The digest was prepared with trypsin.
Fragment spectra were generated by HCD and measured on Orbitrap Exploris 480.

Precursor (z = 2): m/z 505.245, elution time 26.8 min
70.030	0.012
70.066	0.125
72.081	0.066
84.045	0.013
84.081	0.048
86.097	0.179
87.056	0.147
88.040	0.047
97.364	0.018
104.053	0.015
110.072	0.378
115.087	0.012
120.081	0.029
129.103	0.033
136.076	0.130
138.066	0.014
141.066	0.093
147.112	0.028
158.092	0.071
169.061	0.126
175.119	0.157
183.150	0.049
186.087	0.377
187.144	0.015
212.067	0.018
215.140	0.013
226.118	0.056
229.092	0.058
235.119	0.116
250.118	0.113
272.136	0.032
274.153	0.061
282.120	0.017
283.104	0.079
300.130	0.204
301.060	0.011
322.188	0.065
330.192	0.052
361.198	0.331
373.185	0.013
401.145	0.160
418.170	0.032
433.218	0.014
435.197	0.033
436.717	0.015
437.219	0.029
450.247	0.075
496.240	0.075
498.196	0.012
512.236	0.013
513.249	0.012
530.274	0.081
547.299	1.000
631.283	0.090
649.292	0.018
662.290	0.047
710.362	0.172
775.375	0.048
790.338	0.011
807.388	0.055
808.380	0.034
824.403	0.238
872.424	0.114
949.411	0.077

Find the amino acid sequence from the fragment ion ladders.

For the precursor at m/z 505.245 in charge state 2+, the neutral mass is 1008.475 Da.

y series, reading in from the C-terminus, initial value water plus a proton (19.018):
y1 175.119: +156.101 = R
y2 322.188: +147.069 = F
y3 450.247: +128.059 = Q
y4 547.299: +97.052 = P
y5 710.362: +163.063 = Y
y6 824.403: +114.041 = N
What is left from the last y ion to MH+: 185.08 = a gap, perhaps A + N, or G + Q

Reading the b ions from the N-terminus, with a proton (1.007) as the start:
b2 186.087: +185.080 = a gap, perhaps A + N, or G + Q
b3 300.130: +114.043 = N

Partial sequence: {185.080}NYPQFR.

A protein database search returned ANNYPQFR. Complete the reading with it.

AN weighs 185.080, for the gap of 185.080.
The peptide's calculated mass is 1008.478 Da.

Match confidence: 99%
Identified fragments: Imm-P = 70.07 | Imm-Q-NH3 = 84.05 | Imm-N = 87.06 | Imm-F = 120.08 | Imm-Y = 136.08 | a2 = 158.09 | b2-NH3 = 169.06 | y1 = 175.12 | b2 = 186.09 | int PQ = 226.12 | int NN = 229.09 | a3 = 272.14 | y4^2 = 274.15 | b3-H2O = 282.12 | b3-NH3 = 283.10 | b3 = 300.13 | y2 = 322.19 | int PQF = 373.19 | y3-NH3 = 433.22 | y3 = 450.25 | p-H2O^2 = 496.24 | y4-NH3 = 530.27 | y4 = 547.30 | y5 = 710.36 | y6 = 824.40
Another precursor seems to contribute: HPLDADWR, 2+, precursor 505.25. Ions: b2 = 235.12 | y2 = 361.20 | b6 = 649.29 | y5 = 662.29 | y6 = 775.38 | y7 = 872.42